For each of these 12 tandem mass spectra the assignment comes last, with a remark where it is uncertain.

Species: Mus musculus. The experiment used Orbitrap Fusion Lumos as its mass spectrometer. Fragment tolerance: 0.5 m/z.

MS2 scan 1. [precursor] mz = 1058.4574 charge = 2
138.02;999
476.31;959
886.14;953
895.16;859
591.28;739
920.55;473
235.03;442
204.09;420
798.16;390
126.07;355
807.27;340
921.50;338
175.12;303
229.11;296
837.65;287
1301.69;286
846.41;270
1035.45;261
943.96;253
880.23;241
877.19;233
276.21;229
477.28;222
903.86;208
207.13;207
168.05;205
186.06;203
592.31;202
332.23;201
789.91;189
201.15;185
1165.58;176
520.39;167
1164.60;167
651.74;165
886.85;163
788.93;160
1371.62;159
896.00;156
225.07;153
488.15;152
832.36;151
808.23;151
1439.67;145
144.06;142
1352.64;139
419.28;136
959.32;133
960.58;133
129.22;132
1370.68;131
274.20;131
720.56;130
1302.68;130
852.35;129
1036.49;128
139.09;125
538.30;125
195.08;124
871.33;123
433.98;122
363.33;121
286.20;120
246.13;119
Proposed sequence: unassigned

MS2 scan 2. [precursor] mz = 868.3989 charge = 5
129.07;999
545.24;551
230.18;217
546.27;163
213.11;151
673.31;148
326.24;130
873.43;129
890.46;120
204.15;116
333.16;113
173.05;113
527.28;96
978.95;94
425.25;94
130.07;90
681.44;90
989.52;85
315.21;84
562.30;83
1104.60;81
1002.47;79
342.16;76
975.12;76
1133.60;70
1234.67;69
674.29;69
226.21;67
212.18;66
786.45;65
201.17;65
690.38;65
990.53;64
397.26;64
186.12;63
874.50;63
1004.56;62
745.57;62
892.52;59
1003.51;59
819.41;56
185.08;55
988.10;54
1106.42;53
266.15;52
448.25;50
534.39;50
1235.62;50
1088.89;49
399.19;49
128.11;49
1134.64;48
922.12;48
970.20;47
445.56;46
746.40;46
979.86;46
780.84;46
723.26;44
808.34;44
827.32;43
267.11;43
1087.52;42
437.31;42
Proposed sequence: unidentified

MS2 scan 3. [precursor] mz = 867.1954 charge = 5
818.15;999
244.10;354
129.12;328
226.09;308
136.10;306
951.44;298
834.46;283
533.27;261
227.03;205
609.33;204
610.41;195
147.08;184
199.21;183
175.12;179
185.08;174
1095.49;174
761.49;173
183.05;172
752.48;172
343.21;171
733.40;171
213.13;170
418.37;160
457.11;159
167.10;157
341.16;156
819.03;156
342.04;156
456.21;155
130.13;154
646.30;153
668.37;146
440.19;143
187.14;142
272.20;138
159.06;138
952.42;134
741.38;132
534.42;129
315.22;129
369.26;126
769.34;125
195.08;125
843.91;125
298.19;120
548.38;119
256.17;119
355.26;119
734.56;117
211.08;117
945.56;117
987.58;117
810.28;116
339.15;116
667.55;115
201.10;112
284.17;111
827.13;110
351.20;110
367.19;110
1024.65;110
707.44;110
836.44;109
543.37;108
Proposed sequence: none found

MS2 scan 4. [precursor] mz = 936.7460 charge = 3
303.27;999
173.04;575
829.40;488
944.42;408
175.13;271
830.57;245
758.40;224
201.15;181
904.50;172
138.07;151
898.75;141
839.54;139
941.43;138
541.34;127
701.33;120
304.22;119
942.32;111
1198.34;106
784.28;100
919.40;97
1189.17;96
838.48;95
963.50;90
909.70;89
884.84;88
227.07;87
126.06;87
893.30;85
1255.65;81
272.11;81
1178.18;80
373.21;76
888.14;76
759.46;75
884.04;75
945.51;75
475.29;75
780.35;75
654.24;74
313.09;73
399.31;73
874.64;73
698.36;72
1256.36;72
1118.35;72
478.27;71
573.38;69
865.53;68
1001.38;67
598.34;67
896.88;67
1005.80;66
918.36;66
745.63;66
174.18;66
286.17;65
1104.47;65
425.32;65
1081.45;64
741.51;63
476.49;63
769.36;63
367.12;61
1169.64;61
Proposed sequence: SLDGAEFSRPAS(+79.97)VSENHDAGPEGDKR
Estimated probability: 50%
Close rivals: SLDGAEFSRPASVS(+79.97)ENHDAGPEGDKR - 45%
Too few site-determining ions to place the modification firmly.
Matched peaks (best match):
303.27;999 <y2+>
173.04;575 <a2+>
829.40;488 <y8+>
944.42;408 <y9+>
175.13;271 <y1+>
830.57;245 <y8+ 13C>
758.40;224 <y7+>
201.15;181 <b2+>
904.50;172 <p-H3PO4+++>
138.07;151 <unknown>
898.75;141 <unknown>
839.54;139 <y15++>
941.43;138 <b18-H3PO4++>
541.34;127 <y10++>
701.33;120 <y6+>
304.22;119 <unknown>
942.32;111 <unknown>
1198.34;106 <y23-H3PO4++>
784.28;100 <unknown>
919.40;97 <unknown>
1189.17;96 <unknown>
838.48;95 <unknown>
963.50;90 <b9+>
909.70;89 <unknown>
884.84;88 <unknown>
227.07;87 <unknown>
126.06;87 <unknown>
893.30;85 <unknown>
1255.65;81 <y24-H3PO4++>
272.11;81 <unknown>
1178.18;80 <unknown>
373.21;76 <b4+>
888.14;76 <unknown>
759.46;75 <y7+ 13C>
884.04;75 <b17-H3PO4++>
945.51;75 <unknown>
475.29;75 <y4+>
780.35;75 <unknown>
654.24;74 <unknown>
313.09;73 <unknown>
399.31;73 <unknown>
874.64;73 <unknown>
698.36;72 <unknown>
1256.36;72 <unknown>
1118.35;72 <unknown>
478.27;71 <unknown>
573.38;69 <b6+>
865.53;68 <unknown>
1001.38;67 <y18++>
598.34;67 <y11++>
896.88;67 <unknown>
1005.80;66 <b20-H3PO4++>
918.36;66 <unknown>
745.63;66 <unknown>
174.18;66 <unknown>
286.17;65 <y2-NH3+>
1104.47;65 <unknown>
425.32;65 <unknown>
1081.45;64 <y10+>
741.51;63 <unknown>
476.49;63 <unknown>
769.36;63 <unknown>
367.12;61 <unknown>
1169.64;61 <y22-H3PO4++>

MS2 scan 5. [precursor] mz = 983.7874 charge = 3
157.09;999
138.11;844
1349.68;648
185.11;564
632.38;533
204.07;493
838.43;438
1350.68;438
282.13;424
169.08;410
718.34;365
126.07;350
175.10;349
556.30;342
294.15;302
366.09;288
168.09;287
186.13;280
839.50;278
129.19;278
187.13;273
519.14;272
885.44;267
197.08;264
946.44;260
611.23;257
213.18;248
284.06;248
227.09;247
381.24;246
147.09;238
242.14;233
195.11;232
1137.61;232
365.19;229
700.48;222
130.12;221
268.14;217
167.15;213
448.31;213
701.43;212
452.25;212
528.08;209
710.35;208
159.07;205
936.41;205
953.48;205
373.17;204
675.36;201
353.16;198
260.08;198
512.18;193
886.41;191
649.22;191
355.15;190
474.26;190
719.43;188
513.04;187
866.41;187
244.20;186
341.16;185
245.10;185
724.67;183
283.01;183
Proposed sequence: unassigned

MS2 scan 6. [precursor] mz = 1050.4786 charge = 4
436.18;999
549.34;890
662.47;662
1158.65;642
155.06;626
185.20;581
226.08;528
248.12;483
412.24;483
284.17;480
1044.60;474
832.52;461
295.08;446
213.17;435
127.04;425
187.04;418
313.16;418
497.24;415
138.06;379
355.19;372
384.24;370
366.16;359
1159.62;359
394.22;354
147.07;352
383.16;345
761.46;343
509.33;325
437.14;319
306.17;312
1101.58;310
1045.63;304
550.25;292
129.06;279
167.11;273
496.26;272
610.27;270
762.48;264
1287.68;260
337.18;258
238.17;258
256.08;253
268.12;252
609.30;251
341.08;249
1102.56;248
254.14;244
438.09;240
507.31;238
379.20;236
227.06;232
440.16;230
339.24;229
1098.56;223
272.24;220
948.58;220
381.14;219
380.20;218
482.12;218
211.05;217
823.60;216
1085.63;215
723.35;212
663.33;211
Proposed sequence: unassigned

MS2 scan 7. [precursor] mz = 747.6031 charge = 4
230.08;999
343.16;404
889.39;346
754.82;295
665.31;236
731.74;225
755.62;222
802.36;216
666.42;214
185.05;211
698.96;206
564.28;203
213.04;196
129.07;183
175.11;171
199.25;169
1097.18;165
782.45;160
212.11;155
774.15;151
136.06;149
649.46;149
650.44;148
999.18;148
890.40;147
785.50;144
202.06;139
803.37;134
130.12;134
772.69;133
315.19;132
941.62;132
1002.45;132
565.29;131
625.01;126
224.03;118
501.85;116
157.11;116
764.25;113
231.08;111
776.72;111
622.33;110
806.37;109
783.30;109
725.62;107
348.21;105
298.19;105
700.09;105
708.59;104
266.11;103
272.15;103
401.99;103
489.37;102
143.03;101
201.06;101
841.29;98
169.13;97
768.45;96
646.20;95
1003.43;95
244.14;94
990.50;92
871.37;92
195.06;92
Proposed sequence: DNIIATS(+79.97)PVDSNHQQATLLSHTSSSQR
Estimated probability: 90%
Close rivals: DNIIAT(+79.97)SPVDSNHQQATLLSHTSSSQR - 5%
Too few site-determining ions to place the modification firmly.
Elemental formula: C119H196N39O49P; Bonds covered: 13 of 26
Matched peaks (best match):
230.08;999 <b2+>
343.16;404 <b3+>
889.39;346 <y8+>
754.82;295 <unknown>
665.31;236 <y6+>
731.74;225 <unknown>
755.62;222 <unknown>
802.36;216 <y7+>
666.42;214 <unknown>
185.05;211 <unknown>
698.96;206 <unknown>
564.28;203 <y5+>
213.04;196 <b2-NH3+>
129.07;183 <unknown>
175.11;171 <y1+>
199.25;169 <unknown>
1097.18;165 <y20++>
782.45;160 <unknown>
212.11;155 <unknown>
774.15;151 <unknown>
136.06;149 <unknown>
649.46;149 <unknown>
650.44;148 <unknown>
999.18;148 <y18++>
890.40;147 <y8+ 13C>
785.50;144 <unknown>
202.06;139 <a2+>
803.37;134 <y7+ 13C>
130.12;134 <unknown>
772.69;133 <y14++>
315.19;132 <a3+>
941.62;132 <y17++>
1002.45;132 <y9+>
565.29;131 <unknown>
625.01;126 <unknown>
224.03;118 <unknown>
501.85;116 <y9++>
157.11;116 <y1-H2O+>
764.25;113 <unknown>
231.08;111 <unknown>
776.72;111 <unknown>
622.33;110 <unknown>
806.37;109 <unknown>
783.30;109 <unknown>
725.62;107 <unknown>
348.21;105 <unknown>
298.19;105 <unknown>
700.09;105 <unknown>
708.59;104 <y13++>
266.11;103 <unknown>
272.15;103 <unknown>
401.99;103 <unknown>
489.37;102 <unknown>
143.03;101 <unknown>
201.06;101 <unknown>
841.29;98 <unknown>
169.13;97 <unknown>
768.45;96 <unknown>
646.20;95 <unknown>
1003.43;95 <y9+ 13C>
244.14;94 <unknown>
990.50;92 <unknown>
871.37;92 <y8-H2O+>
195.06;92 <unknown>

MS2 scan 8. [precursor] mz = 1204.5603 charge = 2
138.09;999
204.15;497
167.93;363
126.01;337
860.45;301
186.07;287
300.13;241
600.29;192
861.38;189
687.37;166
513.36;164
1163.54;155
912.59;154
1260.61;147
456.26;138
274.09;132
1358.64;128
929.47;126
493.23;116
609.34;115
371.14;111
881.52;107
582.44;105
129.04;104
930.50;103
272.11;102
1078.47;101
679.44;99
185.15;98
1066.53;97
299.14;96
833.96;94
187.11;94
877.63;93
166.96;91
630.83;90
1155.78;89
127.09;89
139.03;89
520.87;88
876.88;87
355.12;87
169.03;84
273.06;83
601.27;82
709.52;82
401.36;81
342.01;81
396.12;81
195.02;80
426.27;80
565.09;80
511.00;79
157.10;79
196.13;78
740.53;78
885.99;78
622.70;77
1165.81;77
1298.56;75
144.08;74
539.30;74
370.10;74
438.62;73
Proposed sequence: none found

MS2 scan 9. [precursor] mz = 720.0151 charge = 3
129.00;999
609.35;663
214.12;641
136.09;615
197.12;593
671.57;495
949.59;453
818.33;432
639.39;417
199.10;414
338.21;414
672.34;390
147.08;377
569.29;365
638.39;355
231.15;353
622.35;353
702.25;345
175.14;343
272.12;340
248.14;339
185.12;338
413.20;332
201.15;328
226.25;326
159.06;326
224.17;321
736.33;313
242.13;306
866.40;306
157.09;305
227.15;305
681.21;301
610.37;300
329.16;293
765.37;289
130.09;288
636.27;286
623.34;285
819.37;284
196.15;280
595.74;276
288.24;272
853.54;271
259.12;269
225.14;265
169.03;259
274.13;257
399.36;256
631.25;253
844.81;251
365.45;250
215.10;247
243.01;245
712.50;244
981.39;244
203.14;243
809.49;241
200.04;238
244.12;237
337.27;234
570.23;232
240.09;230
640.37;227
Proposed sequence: no peptide assigned

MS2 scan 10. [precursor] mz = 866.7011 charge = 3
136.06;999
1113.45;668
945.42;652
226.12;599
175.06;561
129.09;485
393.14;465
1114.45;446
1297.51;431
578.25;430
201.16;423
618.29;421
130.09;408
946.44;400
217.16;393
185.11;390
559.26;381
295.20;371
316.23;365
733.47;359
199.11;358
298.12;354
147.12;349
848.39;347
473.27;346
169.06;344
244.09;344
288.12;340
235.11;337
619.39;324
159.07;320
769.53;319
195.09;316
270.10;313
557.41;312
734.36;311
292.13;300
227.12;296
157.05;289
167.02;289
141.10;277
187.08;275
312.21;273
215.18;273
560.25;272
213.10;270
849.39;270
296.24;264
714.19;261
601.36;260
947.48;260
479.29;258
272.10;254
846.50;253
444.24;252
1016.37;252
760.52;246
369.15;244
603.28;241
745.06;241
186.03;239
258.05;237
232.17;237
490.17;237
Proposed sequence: not identified

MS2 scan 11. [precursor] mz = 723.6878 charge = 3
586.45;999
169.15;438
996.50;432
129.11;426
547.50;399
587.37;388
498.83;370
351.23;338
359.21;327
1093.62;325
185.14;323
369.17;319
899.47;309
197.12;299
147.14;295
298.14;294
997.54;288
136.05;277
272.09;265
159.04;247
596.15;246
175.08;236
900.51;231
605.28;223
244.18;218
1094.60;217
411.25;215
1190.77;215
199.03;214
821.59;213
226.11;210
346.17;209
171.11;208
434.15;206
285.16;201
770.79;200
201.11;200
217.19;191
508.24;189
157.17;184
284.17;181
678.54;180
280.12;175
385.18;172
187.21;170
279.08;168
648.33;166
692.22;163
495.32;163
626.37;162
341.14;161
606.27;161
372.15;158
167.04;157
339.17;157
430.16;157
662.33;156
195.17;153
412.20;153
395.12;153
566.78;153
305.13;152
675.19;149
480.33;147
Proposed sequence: GASPVT(+79.97)PSTTPPPPTDPQLTK
Estimated probability: 50%
Close rivals: GASPVTPSTT(+79.97)PPPPTDPQLTK - 25%; GASPVTPS(+79.97)TTPPPPTDPQLTK - 10%; GASPVTPST(+79.97)TPPPPTDPQLTK - 5%
Too few site-determining ions to place the modification firmly.
Matched peaks (best match):
586.45;999 <y5+>
169.15;438 <unknown>
996.50;432 <y9+>
129.11;426 <b2+>
547.50;399 <y10++>
587.37;388 <unknown>
498.83;370 <y9++>
351.23;338 <y6++>
359.21;327 <unknown>
1093.62;325 <y10+>
185.14;323 <unknown>
369.17;319 <unknown>
899.47;309 <y8+>
197.12;299 <unknown>
147.14;295 <y1+>
298.14;294 <unknown>
997.54;288 <y9+ 13C>
136.05;277 <unknown>
272.09;265 <unknown>
159.04;247 <unknown>
596.15;246 <y11++>
175.08;236 <unknown>
900.51;231 <unknown>
605.28;223 <unknown>
244.18;218 <unknown>
1094.60;217 <y10+ 13C>
411.25;215 <unknown>
1190.77;215 <y11+>
199.03;214 <unknown>
821.59;213 <unknown>
226.11;210 <unknown>
346.17;209 <unknown>
171.11;208 <unknown>
434.15;206 <unknown>
285.16;201 <a4+>
770.79;200 <unknown>
201.11;200 <unknown>
217.19;191 <unknown>
508.24;189 <unknown>
157.17;184 <unknown>
284.17;181 <unknown>
678.54;180 <unknown>
280.12;175 <unknown>
385.18;172 <unknown>
187.21;170 <unknown>
279.08;168 <unknown>
648.33;166 <unknown>
692.22;163 <unknown>
495.32;163 <b6-H3PO4+>
626.37;162 <unknown>
341.14;161 <unknown>
606.27;161 <unknown>
372.15;158 <unknown>
167.04;157 <unknown>
339.17;157 <unknown>
430.16;157 <unknown>
662.33;156 <a7+>
195.17;153 <unknown>
412.20;153 <unknown>
395.12;153 <unknown>
566.78;153 <unknown>
305.13;152 <unknown>
675.19;149 <unknown>
480.33;147 <unknown>

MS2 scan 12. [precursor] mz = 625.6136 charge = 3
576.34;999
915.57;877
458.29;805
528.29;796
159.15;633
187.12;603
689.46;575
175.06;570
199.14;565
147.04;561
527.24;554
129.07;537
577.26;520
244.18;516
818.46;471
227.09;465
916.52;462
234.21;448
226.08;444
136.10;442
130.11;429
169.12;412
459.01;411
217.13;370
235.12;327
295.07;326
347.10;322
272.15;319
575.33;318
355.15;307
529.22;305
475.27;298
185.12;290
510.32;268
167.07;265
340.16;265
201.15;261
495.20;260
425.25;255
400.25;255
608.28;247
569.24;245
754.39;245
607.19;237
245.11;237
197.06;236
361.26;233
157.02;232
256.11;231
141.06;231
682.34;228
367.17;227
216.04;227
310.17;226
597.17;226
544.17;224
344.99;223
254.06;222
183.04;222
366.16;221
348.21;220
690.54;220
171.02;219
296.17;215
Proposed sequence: VSSSSS(+79.97)ESEPELTQLSK
Estimated probability: 40%
Close rivals: VSSSSSES(+79.97)EPELTQLSK - 25%; VSSSS(+79.97)SESEPELTQLSK - 10%; VSS(+79.97)SSSESEPELTQLSK - 10%
Too few site-determining ions to place the modification firmly.
Matched peaks (best match):
576.34;999 <y5+>
915.57;877 <y8+>
458.29;805 <y8++>
528.29;796 <unknown>
159.15;633 <a2+>
187.12;603 <b2+>
689.46;575 <y6+>
175.06;570 <unknown>
199.14;565 <unknown>
147.04;561 <y1+>
527.24;554 <unknown>
129.07;537 <y1-H2O+>
577.26;520 <unknown>
244.18;516 <unknown>
818.46;471 <y7+>
227.09;465 <unknown>
916.52;462 <y8+ 13C>
234.21;448 <y2+>
226.08;444 <unknown>
136.10;442 <unknown>
130.11;429 <unknown>
169.12;412 <b2-H2O+>
459.01;411 <unknown>
217.13;370 <unknown>
235.12;327 <unknown>
295.07;326 <unknown>
347.10;322 <y3+>
272.15;319 <unknown>
575.33;318 <unknown>
355.15;307 <unknown>
529.22;305 <unknown>
475.27;298 <y4+>
185.12;290 <unknown>
510.32;268 <unknown>
167.07;265 <unknown>
340.16;265 <unknown>
201.15;261 <unknown>
495.20;260 <unknown>
425.25;255 <unknown>
400.25;255 <unknown>
608.28;247 <unknown>
569.24;245 <unknown>
754.39;245 <unknown>
607.19;237 <unknown>
245.11;237 <unknown>
197.06;236 <unknown>
361.26;233 <b4+>
157.02;232 <unknown>
256.11;231 <b3-H2O+>
141.06;231 <unknown>
682.34;228 <unknown>
367.17;227 <b8-H3PO4++>
216.04;227 <unknown>
310.17;226 <unknown>
597.17;226 <b6-H2O+>
544.17;224 <unknown>
344.99;223 <unknown>
254.06;222 <unknown>
183.04;222 <unknown>
366.16;221 <unknown>
348.21;220 <unknown>
690.54;220 <y6+ 13C>
171.02;219 <unknown>
296.17;215 <unknown>